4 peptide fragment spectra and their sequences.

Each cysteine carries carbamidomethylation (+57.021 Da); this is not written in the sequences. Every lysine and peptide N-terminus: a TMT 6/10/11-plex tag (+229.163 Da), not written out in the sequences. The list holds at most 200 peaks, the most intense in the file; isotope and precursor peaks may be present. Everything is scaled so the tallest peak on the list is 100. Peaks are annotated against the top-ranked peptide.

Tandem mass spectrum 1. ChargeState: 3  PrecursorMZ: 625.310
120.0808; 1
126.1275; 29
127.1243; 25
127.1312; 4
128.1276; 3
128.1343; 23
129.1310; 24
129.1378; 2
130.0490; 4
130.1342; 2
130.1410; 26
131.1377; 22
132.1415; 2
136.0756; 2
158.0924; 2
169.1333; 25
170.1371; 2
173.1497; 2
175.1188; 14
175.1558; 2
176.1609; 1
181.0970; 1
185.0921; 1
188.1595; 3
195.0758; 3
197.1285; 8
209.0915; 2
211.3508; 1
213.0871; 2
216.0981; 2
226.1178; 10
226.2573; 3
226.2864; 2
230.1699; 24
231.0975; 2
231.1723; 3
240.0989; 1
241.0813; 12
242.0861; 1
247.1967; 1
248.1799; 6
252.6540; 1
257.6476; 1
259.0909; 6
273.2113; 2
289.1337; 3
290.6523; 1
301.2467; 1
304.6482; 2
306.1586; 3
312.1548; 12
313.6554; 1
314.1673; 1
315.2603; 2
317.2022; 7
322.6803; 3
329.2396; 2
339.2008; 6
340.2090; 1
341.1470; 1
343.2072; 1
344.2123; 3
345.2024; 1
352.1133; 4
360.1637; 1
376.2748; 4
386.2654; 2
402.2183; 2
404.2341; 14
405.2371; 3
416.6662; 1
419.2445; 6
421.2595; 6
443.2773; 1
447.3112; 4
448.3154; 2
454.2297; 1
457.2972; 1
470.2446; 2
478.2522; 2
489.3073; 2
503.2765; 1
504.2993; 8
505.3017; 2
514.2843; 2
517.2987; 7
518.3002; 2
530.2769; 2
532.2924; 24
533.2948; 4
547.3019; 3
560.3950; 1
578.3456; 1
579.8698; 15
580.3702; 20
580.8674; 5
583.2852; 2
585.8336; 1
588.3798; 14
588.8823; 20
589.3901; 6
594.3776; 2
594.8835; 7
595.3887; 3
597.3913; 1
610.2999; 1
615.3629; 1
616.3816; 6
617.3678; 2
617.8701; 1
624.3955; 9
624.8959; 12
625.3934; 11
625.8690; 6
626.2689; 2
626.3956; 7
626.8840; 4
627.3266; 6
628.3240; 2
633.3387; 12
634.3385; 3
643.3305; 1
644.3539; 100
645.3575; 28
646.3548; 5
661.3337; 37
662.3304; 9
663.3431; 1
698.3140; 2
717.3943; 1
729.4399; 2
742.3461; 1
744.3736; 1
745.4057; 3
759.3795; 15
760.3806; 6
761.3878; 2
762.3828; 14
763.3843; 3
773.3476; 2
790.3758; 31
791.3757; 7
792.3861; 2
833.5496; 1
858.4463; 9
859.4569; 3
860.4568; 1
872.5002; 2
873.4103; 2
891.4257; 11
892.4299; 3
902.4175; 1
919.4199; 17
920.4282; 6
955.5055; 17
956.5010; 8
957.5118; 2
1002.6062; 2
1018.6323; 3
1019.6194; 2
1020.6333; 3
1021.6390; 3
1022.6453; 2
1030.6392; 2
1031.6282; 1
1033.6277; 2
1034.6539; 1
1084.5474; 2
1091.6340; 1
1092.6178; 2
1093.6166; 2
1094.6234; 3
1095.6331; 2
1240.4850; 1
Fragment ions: 175.1188 y1+, 306.1586 y2+, 419.2445 y3+, 547.3019 y4+, 644.3539 y5+, 322.6803 y5++, 759.3795 y6+, 858.4463 y7+, 955.5055 y8+, 478.2522 y8++, 1084.5474 y9+, 317.2022 b1+, 404.2341 b2+, 532.2924 b3+, 661.3337 b4+, 790.3758 b5+, 919.4199 b6+, 158.0924 y1-NH3+, 289.1337 y2-NH3+, 402.2183 y3-NH3+, 530.2769 y4-NH3+, 627.3266 y5-NH3+, 314.1673 y5-NH3++, 742.3461 y6-NH3+, 514.2843 b3-H2O+, 643.3305 b4-H2O+, 773.3476 b5-NH3+, 504.2993 a3+, 633.3387 a4+, 762.3828 a5+, 891.4257 a6+, 169.1333 int(PV-CO), 185.0921 int(DP-CO), 197.1285 int(PV), 213.0871 int(DP), 216.0981 int(SQ), 226.1178 int(PQ), 231.0975 int(EE-CO), 241.0813 int(EE-H2O), 259.0909 int(EE), 312.1548 int(PVD), 339.2008 int(PQL), 341.1470 int(DPQ), 454.2297 int(DPQL), 470.2446 int(PQLM), 230.1699 cleaved tag, 126.1275 reporter ion, 127.1243 reporter ion, 127.1312 reporter ion, 128.1276 reporter ion, 128.1343 reporter ion, 129.1310 reporter ion, 129.1378 reporter ion, 130.1342 reporter ion, 130.1410 reporter ion, 131.1377 reporter ion, 132.1415 reporter ion 13C, 170.1371 int(PV-CO) 13C, 231.1723 cleaved tag 13C, 242.0861 int(EE-H2O) 13C, 405.2371 b2+ 13C, 505.3017 a3+ 13C, 533.2948 b3+ 13C, 628.3240 y5-NH3+ 13C, 634.3385 a4+ 13C, 645.3575 y5+ 13C, 646.3548 y5+ 13C2, 760.3806 y6+ 13C, 761.3878 y6+ 13C2, 763.3843 a5+ 13C, 791.3757 b5+ 13C, 792.3861 b5+ 13C2, 859.4569 y7+ 13C, 860.4568 y7+ 13C2, 892.4299 a6+ 13C, 920.4282 b6+ 13C, 956.5010 y8+ 13C, 957.5118 y8+ 13C2
Interpretation: SSQEEEPVDPQLMR, probability 0.99
Matched intensity: 70% | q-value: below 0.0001 | Taxon: Homo sapiens

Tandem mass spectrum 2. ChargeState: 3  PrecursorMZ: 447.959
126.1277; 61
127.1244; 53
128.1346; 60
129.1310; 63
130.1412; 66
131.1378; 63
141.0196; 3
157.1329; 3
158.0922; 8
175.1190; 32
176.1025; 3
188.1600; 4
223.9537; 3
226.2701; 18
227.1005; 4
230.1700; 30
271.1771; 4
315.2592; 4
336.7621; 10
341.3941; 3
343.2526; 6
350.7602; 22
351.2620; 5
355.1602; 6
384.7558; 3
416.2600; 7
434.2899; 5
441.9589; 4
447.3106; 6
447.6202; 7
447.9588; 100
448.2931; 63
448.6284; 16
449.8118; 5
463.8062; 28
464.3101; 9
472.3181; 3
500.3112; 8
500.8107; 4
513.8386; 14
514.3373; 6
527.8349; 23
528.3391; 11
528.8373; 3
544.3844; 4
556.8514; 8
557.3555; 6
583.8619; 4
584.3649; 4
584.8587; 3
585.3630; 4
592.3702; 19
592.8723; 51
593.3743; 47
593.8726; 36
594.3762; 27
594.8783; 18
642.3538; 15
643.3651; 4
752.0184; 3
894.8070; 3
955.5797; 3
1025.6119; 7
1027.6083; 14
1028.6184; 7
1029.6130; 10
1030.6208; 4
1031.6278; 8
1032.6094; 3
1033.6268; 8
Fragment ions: 175.1190 y1+, 416.2600 y3+, 642.3538 y5+, 500.3112 y6++, 343.2526 b1+, 350.7602 b2++, 463.8062 b4++, 527.8349 b5++, 158.0922 y1-NH3+, 271.1771 y2-NH3+, 315.2592 a1+, 441.9589 p-H2O+++, 447.9588 p+++, 355.1602 int(PEQ), 230.1700 cleaved tag, 126.1277 reporter ion, 127.1244 reporter ion, 128.1346 reporter ion, 129.1310 reporter ion, 130.1412 reporter ion, 131.1378 reporter ion, 351.2620 b2++ 13C, 448.2931 p+++ 13C, 448.6284 p+++ 13C2, 464.3101 b4++ 13C, 500.8107 y6++ 13C, 528.3391 b5++ 13C, 528.8373 b5++ 13C2
Interpretation: LKPEQIR, probability 0.95
Matched intensity: 66% | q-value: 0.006 | Taxon: Homo sapiens

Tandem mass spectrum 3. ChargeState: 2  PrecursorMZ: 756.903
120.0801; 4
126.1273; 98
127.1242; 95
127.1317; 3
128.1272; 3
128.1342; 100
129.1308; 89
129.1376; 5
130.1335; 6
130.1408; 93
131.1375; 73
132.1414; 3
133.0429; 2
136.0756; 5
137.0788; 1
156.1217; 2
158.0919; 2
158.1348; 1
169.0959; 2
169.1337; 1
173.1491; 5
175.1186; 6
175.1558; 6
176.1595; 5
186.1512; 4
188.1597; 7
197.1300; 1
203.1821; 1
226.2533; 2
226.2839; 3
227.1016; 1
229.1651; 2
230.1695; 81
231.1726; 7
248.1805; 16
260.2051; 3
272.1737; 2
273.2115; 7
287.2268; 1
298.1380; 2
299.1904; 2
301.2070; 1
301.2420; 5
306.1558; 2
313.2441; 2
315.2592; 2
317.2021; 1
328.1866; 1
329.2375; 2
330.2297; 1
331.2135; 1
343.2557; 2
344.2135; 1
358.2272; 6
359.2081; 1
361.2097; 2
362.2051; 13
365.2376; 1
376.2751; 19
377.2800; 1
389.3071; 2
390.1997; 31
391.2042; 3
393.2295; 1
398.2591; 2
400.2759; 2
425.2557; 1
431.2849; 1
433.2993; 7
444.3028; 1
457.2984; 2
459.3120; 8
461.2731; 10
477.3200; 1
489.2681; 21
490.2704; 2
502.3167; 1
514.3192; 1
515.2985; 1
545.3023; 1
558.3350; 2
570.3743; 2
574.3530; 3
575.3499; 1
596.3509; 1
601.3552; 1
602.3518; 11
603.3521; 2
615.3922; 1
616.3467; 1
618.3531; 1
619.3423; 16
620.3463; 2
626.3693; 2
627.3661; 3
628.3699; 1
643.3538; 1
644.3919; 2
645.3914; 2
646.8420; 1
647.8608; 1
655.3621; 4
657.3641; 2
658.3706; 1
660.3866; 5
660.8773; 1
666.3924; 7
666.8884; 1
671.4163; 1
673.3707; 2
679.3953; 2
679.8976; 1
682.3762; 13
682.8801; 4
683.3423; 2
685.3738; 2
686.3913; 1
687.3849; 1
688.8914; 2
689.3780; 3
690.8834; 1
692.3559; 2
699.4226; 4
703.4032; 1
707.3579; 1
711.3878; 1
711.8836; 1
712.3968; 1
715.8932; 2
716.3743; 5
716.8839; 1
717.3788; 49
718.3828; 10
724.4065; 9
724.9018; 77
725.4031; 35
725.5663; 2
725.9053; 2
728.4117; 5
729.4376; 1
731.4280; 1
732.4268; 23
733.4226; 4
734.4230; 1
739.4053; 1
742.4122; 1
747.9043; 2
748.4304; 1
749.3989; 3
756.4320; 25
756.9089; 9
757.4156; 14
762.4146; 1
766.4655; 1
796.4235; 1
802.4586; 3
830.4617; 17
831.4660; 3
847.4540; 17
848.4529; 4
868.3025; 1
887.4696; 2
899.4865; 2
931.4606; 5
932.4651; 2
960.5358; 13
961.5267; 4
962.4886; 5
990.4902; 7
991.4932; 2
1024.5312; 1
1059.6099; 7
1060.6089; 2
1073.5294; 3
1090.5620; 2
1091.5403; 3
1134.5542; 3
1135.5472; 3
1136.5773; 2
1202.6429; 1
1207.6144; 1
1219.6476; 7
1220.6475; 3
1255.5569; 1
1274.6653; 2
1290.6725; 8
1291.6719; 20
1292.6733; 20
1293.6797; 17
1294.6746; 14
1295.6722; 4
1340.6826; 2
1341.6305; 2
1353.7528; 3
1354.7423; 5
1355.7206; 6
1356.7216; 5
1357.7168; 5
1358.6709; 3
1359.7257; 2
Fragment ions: 376.2751 y1+, 683.3423 y3+, 796.4235 y4+, 1024.5312 y6+, 390.1997 b1+, 489.2681 b2+, 602.3518 b3+, 717.3788 b4+, 830.4617 b5+, 990.4902 b6+, 459.3120 y2-CH4SO+, 619.3423 y3-CH4SO+, 732.4268 y4-CH4SO+, 847.4540 y5-CH4SO+, 960.5358 y6-CH4SO+, 1059.6099 y7-CH4SO+, 1073.5294 b7-CH4SO+, 362.2051 a1+, 461.2731 a2+, 574.3530 a3+, 724.9018 p-CH4SO++, 328.1866 int(VID), 133.0429 immonium C(cam), 230.1695 cleaved tag, 126.1273 reporter ion, 127.1242 reporter ion, 127.1317 reporter ion, 128.1272 reporter ion, 128.1342 reporter ion, 129.1308 reporter ion, 129.1376 reporter ion, 130.1335 reporter ion, 130.1408 reporter ion, 131.1375 reporter ion, 132.1414 reporter ion 13C, 231.1726 cleaved tag 13C, 377.2800 y1+ 13C, 391.2042 b1+ 13C, 490.2704 b2+ 13C, 603.3521 b3+ 13C, 620.3463 y3-CH4SO+ 13C, 718.3828 b4+ 13C, 725.4031 p-CH4SO++ 13C, 725.9053 p-CH4SO++ 13C2, 831.4660 b5+ 13C, 848.4529 y5-CH4SO+ 13C, 991.4932 b6+ 13C, 1060.6089 y7-CH4SO+ 13C
Interpretation: CVIDICM[Oxidation]K, probability 0.99
Matched intensity: 68% | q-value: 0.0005 | Taxon: Homo sapiens

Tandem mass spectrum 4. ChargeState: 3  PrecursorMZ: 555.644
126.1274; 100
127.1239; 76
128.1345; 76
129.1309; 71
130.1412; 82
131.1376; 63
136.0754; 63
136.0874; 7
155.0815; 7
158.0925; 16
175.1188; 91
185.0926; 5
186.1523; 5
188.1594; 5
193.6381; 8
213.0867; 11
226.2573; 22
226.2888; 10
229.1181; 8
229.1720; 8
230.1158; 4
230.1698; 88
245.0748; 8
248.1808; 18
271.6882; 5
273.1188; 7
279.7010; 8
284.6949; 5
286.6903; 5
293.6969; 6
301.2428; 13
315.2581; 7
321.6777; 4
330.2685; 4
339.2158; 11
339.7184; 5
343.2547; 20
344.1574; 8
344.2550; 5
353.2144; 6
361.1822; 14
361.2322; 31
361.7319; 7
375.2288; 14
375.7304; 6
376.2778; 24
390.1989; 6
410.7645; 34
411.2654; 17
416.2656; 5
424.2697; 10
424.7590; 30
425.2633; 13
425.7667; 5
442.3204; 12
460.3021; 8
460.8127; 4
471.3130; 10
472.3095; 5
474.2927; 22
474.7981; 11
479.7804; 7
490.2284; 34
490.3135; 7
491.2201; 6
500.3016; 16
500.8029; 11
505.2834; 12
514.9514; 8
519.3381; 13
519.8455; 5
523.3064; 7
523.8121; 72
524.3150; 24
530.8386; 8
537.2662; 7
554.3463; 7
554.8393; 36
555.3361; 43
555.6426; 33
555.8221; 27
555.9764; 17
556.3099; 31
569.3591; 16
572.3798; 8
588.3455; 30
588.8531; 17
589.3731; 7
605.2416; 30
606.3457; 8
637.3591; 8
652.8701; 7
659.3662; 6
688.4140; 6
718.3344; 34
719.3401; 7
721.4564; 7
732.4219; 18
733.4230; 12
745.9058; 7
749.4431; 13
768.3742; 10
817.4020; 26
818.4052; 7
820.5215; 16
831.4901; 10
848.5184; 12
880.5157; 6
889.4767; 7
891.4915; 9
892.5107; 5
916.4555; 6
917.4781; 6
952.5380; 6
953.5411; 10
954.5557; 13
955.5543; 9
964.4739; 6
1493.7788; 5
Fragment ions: 175.1188 y1+, 361.1822 y3+, 490.2284 y4+, 605.2416 y5+, 718.3344 y6+, 817.4020 y7+, 916.4555 y8+, 193.6381 b1++, 293.6969 b3++, 749.4431 b4+, 375.2288 b4++, 848.5184 b5+, 424.7590 b5++, 474.2927 b6++, 530.8386 b7++, 588.3455 b8++, 652.8701 b9++, 745.9058 b11++, 158.0925 y1-NH3+, 273.1188 y2-NH3+, 344.1574 y3-NH3+, 569.3591 b3-NH3+, 284.6949 b3-H2O++, 732.4219 b4-NH3+, 831.4901 b5-NH3+, 721.4564 a4+, 820.5215 a5+, 555.6426 p+++, 229.1181 int(LD), 245.0748 int(DE), 136.0754 immonium Y, 230.1698 cleaved tag, 126.1274 reporter ion, 127.1239 reporter ion, 128.1345 reporter ion, 129.1309 reporter ion, 130.1412 reporter ion, 131.1376 reporter ion, 375.7304 b4++ 13C, 425.2633 b5++ 13C, 425.7667 b5++ 13C2, 474.7981 b6++ 13C, 555.9764 p+++ 13C, 556.3099 p+++ 13C2, 719.3401 y6+ 13C, 733.4230 b4-NH3+ 13C, 818.4052 y7+ 13C
Interpretation: RVTYVVLDEADR, probability 0.99
Matched intensity: 61% | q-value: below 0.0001 | Taxon: Homo sapiens

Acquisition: Source organism: Homo sapiens. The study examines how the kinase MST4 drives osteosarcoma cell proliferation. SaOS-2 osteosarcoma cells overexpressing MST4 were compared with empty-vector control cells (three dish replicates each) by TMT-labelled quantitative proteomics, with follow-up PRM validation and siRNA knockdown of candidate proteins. Conditions of this sample: strain: SaOS-2; material: osteosarcoma cells; tmt mix: MST4 overexpression and empty vector control, three replicates each. Proteolysis: trypsin. Mass spectrometer: Orbitrap Fusion. Fragmentation method: HCD.